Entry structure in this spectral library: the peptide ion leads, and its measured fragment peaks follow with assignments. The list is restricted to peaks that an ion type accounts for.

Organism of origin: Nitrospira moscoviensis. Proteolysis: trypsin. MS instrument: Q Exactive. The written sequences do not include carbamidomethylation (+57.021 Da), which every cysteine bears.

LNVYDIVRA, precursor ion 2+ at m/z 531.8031
{86.097, 100.0} (Imm-L/I)
{228.135, 45.5} (b2)
{736.401, 21.2} (y6)
{136.076, 18.0} (Imm-Y)
{573.337, 16.0} (y5)
{458.309, 14.9} (y4)
{835.471, 11.5} (y7)
{211.108, 10.9} (b2-NH3)
{200.140, 8.4} (a2)
{186.124, 6.8} (internal NV-CO)
{88.040, 4.7} (Imm-D)
{949.513, 4.6} (y8)
{246.156, 4.4} (y2)
{345.225, 4.2} (y3)
{327.202, 3.7} (b3)
{214.119, 3.4} (internal NV)
{328.196, 2.8} (y3-NH3)
{112.087, 2.4} (Imm-R-NH3)
{378.167, 2.3} (internal VYD)
{392.183, 2.1} (internal YDI)
{279.099, 2.0} (internal YD)
Assignment confidence: 0.99